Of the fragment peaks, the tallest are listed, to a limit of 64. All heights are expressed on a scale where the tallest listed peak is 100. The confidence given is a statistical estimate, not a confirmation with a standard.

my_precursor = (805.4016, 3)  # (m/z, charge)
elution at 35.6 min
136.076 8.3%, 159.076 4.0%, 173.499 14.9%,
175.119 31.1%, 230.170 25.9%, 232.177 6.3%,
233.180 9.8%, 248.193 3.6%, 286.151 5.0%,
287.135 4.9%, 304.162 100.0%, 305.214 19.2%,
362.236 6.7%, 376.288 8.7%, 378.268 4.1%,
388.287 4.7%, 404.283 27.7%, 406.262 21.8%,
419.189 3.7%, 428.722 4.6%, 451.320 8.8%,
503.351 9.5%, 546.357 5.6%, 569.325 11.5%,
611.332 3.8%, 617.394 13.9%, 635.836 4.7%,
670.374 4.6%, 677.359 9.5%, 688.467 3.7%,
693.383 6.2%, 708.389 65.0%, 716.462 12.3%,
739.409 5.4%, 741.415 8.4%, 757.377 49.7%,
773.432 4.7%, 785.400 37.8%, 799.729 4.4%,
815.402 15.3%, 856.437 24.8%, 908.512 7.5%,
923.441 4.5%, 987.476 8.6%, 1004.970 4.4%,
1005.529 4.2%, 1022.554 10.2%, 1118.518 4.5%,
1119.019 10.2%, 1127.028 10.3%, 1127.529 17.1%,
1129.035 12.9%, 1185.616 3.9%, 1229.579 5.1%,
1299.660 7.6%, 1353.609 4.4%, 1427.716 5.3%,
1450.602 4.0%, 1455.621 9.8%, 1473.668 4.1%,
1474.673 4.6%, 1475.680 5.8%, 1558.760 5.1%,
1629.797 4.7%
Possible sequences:
#1 [+304.2071]-TYTDAMQNYNGK[+304.2071]DER	near certain, 99%
PTMs: a TMTpro tag on the N-terminus and a TMTpro tag on K12
Precursor error: +0.0 ppm
Explained intensity: 47%
Bonds covered: 13 of 14
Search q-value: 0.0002
Taxon: Rattus norvegicus
Order not fixed by the main ion series: G11-K12
Labelled peaks:
  175.119 y1 +R
  304.162 y2 +E
  419.189 y3 +D
  908.512 y5 +GK[+304.2071]
  1022.554 y6 +N
  1185.616 y7 +Y
  1299.660 y8 +N
  1427.716 y9 +Q
  1558.760 y10 +M
  1629.797 y11 +A
  815.402 y11²⁺
  923.441 y13²⁺ +TD
  1004.970 y14²⁺ +Y
  406.262 b1 +[+304.2071]-T
  569.325 b2 +Y
  670.374 b3 +T
  785.400 b4 +D
  856.437 b5 +A
  987.476 b6 +M
  1229.579 b8 +QN
  286.151 y2-H2O
  287.135 y2-NH3
  1005.529 y6-NH3
  378.268 a1
  799.729 parent-NH3³⁺
  136.076 Y immonium
  305.214 cleaved tag

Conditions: The sample originates from Rattus norvegicus. Recorded for this sample: material: whole brain. Protease used: trypsin. The peptide ions were fragmented by HCD; the mass spectrometer was Orbitrap Fusion.